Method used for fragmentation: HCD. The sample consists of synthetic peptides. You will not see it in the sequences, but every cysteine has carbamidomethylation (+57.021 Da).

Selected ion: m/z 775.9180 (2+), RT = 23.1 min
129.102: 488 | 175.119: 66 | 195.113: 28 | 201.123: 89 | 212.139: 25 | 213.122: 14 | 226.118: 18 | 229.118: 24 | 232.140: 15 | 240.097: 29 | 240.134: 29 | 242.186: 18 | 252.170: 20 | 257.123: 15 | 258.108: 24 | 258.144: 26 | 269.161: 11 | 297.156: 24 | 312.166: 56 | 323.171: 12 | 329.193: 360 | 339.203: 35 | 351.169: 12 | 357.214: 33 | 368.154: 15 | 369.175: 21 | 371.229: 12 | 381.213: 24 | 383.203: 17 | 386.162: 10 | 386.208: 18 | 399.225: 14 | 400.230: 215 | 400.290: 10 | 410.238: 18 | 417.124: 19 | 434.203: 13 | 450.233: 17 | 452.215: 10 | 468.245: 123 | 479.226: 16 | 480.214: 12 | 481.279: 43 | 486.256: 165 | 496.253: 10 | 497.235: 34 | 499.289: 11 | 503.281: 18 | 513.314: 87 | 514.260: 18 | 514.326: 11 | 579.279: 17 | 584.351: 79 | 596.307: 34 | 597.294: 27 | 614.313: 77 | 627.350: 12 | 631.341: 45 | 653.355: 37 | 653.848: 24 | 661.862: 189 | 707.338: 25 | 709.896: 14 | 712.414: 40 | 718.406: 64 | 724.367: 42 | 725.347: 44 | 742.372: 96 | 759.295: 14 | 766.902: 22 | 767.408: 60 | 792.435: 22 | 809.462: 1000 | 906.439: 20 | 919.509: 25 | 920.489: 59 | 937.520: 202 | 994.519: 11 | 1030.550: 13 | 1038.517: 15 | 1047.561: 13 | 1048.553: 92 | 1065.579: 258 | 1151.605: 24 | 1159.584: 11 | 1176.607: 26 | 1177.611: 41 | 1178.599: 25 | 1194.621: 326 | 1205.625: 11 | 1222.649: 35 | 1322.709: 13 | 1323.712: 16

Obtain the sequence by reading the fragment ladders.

For precursor m/z 775.9180 and charge 2+: neutral mass 1549.821 Da.

Stepping through the y ions from the C-terminus, beginning from water plus a proton (19.018):
y1 175.119: +156.101 = R
y2 232.140: +57.021 = G
y3 329.193: +97.053 = P
y4 400.230: +71.037 = A
y5 513.314: +113.084 = L/I
y6 584.351: +71.037 = A
y7 712.414: +128.063 = Q
y8 809.462: +97.048 = P
y9 937.520: +128.058 = Q
y10 1065.579: +128.059 = Q
y11 1194.621: +129.042 = E
y12 1322.709: +128.088 = K
Last y ion to whole peptide (MH+): 228.12 = perhaps D + L/I, or E + V (order unknown)

b ladder (N-terminus first), start = proton (1.007):
b2 229.118: +228.111 = perhaps D + L/I, or E + V, or M + P (order unknown)
b3 357.214: +128.096 = K
b4 486.256: +129.042 = E
b5 614.313: +128.057 = Q
b6 742.372: +128.059 = Q
b? 1038.517: +296.145 = unidentified residues
b? 1151.605: +113.088 = L/I
b? 1222.649: +71.044 = A
End of the b ladder to MH+ - H2O: 310.17 = unidentified residues

So far the sequence reads [228.111]KEQQPQALAPGR, with masses in place of the unread parts. Each L may be isoleucine.

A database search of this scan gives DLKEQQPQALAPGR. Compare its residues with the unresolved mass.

228.111: DL, 228.111 by calculation
Whole peptide: calculated 1549.821 Da, measured 1549.821.

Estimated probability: 0.99
Peak identities: 175.119 [y1], 201.123 [a2], 226.118 [int. QP], 229.118 [b2], 232.140 [y2], 240.097 [int. EQ-H2O], 240.134 [int. KE-H2O], 242.186 [int. LK], 257.123 [int. QQ], 258.108 [int. EQ], 258.144 [int. KE], 297.156 [int. PQA], 312.166 [y3-NH3], 329.193 [y3], 339.203 [b3-H2O], 357.214 [b3], 371.229 [int. LKE], 383.203 [y4-NH3], 400.230 [y4], 410.238 [int. PQAL], 468.245 [b4-H2O], 481.279 [int. PQALA], 486.256 [b4], 499.289 [int. LKEQ], 513.314 [y5], 514.260 [int. KEQQ], 584.351 [y6], 596.307 [b5-H2O], 614.313 [b5], 653.355 [y12-NH3++], 661.862 [y12++], 709.896 [y13-NH3++], 712.414 [y7], 718.406 [y13++], 724.367 [b6-H2O], 725.347 [b6-NH3], 742.372 [b6], 767.408 [precursor-NH3++], 792.435 [y8-NH3], 809.462 [y8], 920.489 [y9-NH3], 937.520 [y9], 1038.517 [b9], 1048.553 [y10-NH3], 1065.579 [y10], 1151.605 [b10], 1176.607 [y11-H2O], 1194.621 [y11], 1205.625 [b11-NH3], 1222.649 [b11], 1322.709 [y12], 1323.712 [y12 M+1]